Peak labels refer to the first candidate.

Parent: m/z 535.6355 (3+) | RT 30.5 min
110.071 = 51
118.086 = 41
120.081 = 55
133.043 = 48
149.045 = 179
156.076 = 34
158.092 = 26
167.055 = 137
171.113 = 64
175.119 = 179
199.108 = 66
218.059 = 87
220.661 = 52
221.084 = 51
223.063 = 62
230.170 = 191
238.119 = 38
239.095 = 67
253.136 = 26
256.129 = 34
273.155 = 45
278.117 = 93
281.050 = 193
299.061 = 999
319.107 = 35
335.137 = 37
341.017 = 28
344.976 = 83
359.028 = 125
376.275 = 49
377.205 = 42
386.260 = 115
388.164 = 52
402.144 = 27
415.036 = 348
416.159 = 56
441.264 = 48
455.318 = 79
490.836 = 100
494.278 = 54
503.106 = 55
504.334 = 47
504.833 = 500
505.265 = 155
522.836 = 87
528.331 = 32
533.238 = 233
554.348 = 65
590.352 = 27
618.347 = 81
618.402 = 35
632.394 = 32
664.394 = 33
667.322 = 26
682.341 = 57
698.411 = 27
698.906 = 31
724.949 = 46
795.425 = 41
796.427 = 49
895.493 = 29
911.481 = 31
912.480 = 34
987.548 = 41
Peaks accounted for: {"y5": 533.238, "whole tag": 230.170, "b3": 505.265, "y2": 278.117, "b4": 618.347, "b4-CH4SO": 554.348, "y7^2+": 494.278, "b3-CH4SO": 441.264, "imm C(cam)": 133.043, "b1": 377.205, "y1": 118.086, "y7": 987.548, "y3": 335.137, "b9^2+": 664.394, "a4": 590.352}
Peptide: (+229.16)-M(+15.99)AGLPK(+229.16)PTGC(+57.02)V - 90%
Modified residues: a TMT 6/10/11-plex tag on the N-terminus, oxidation on M1, a TMT 6/10/11-plex tag on K6 and carbamidomethylation on C10 | Formula: C64[13C]8H123N15[15N]2O19S2 | Monoisotopic mass: 1603.8832 Da | Precursor error: +0.9 ppm | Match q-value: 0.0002 | From protein: Sulfite reductase (tusE, A0A6P1ZFL0)

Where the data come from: The material is from Oceanidesulfovibrio marinus. Sample details: run type: fraction series; strain: CS1; material: cells. enzyme=trypsin. Data were collected with HCD fragmentation on Q Exactive Plus.